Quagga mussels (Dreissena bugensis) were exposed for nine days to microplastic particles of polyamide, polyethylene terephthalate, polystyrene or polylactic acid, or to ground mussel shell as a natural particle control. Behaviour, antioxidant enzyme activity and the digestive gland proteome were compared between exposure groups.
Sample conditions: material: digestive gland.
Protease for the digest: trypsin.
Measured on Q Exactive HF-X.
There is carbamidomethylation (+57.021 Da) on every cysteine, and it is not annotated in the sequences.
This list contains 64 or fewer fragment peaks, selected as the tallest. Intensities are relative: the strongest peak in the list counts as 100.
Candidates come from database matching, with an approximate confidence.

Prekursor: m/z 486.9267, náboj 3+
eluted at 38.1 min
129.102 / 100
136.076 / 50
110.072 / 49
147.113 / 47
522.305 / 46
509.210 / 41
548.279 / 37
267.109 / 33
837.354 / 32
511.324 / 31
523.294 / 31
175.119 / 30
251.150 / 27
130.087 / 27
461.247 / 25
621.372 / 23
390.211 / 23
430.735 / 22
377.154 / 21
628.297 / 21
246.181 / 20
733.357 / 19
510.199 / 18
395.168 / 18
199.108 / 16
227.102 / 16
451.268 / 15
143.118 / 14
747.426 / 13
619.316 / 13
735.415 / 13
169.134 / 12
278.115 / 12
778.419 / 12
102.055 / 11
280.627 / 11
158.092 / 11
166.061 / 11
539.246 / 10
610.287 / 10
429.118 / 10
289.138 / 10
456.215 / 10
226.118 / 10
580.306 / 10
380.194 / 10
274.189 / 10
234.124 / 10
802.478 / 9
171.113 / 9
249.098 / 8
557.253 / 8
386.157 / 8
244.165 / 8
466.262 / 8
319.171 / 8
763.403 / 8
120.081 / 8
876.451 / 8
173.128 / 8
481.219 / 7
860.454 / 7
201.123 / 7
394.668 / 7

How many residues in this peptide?
The peptide is 12 residues long.

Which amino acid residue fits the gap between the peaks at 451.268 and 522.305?
For a gap of 71.037, the match is alanine (A), with residue mass 71.037.

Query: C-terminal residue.
Arginine (R)

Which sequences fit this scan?
LHETDKNVAIYR
Estimated confidence: 99%

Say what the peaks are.
  102.055 immonium E
  110.072 immonium H
  136.076 immonium Y
  158.092 y1-NH3
  175.119 y1
  251.150 b2
  380.194 b3
  451.268 y3
  522.305 y4
  621.372 y5
  735.415 y6